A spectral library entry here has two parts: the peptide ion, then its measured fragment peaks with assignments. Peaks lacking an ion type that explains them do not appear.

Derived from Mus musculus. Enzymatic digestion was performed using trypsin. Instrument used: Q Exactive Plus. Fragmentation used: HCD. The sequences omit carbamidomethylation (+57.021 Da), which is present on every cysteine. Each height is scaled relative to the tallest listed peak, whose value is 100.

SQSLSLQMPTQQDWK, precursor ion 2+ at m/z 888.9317
129.1019	27	y1-H2O+
130.0858	7	y1-NH3+
147.1126	18	y1+
159.0908	24	imm W
198.0867	5	b2-H2O+
199.0704	12	b2-NH3+
216.0974	50	b2+
270.1439	5	internal SLS-H2O
285.1187	40	b3-H2O+
288.1542	6	internal SLS
303.1300	28	b3+
329.1808	8	internal QSL
333.1904	7	y2+
398.2032	15	b4-H2O+
448.2199	5	y3+
455.2245	5	internal PTQQ
570.2498	21	internal PTQQD
576.2814	7	y4+
687.3106	6	y5-NH3+
704.3359	6	y5+
902.4354	100	y7+
1033.4769	37	y8+
1143.5286	5	y9-H2O+
1144.5114	25	y9-NH3+
1161.5359	15	y9+
1274.6162	7	y10+
1361.6465	25	y11+
1561.7654	6	y13+
Estimated confidence: 0.99

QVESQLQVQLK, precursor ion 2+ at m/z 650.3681
101.0713	40	a1+
102.0553	47	imm E
129.1021	92	y1-H2O+
130.0861	46	y1-NH3+
147.1127	87	y1+
200.1389	100	a2+
210.1233	22	b2-H2O+
211.1077	41	b2-NH3+
228.1342	44	b2+
260.1972	33	y2+
339.1663	28	b3-H2O+
340.1479	24	b3-NH3+
370.2467	22	y3-H2O+
371.2277	29	y3-NH3+
388.2552	30	y3+
487.3236	49	y4+
555.2449	13	b5-NH3+
615.3823	37	y5+
641.3641	56	parent-H2O++
667.3386	21	b6-H2O+
668.3264	18	b6-NH3+
728.4658	54	y6+
795.3986	27	b7-H2O+
856.5193	14	y7+
894.4675	15	b8-H2O+
943.5564	47	y8+
1072.5966	53	y9+
Estimated confidence: 0.99